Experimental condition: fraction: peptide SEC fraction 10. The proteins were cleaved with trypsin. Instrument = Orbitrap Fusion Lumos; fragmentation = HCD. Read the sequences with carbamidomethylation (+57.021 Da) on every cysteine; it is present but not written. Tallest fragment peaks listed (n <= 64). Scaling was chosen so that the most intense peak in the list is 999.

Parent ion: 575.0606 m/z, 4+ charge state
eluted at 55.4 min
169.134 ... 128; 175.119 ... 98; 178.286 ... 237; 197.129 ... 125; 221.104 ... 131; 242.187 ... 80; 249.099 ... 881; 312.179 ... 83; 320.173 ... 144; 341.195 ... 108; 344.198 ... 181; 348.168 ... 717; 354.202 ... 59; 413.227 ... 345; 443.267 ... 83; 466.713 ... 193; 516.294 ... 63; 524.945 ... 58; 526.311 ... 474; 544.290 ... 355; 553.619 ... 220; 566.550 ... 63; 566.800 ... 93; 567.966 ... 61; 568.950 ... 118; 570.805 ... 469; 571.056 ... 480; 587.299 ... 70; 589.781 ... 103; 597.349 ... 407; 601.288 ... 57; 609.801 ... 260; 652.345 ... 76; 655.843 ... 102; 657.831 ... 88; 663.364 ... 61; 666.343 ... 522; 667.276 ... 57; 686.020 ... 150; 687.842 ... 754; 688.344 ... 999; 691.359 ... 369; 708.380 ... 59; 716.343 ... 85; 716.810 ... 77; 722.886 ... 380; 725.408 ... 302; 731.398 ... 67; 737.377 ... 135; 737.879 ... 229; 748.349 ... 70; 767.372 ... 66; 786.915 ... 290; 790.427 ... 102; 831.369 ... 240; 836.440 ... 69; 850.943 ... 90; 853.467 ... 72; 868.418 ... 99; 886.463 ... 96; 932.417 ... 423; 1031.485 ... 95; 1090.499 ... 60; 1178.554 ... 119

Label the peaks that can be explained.
175.119: y1
242.187: b2
312.179: y2
354.202: y6-H2O(2+)
413.227: y3
524.945: b13(3+)
526.311: y4
570.805: precursor-NH3(4+)
571.056: precursor-NH3(4+) M+1
597.349: y5
601.288: b10-NH3(2+)
609.801: b10(2+)
657.831: b11-NH3(2+)
666.343: b11(2+)
686.020: y17(3+)
708.380: b18(3+)
722.886: b12(2+)
725.408: y6
786.915: b13(2+)
836.440: y7-NH3
850.943: b14(2+)
853.467: y7
886.463: b15(2+)

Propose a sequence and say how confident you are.
KLGYTFNHQELLQQALTHR
Conf.: 99%

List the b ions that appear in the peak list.
b2, b10, b11, b12, b13, b14, b15 and b18.

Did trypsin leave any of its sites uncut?
1 missed: after K1.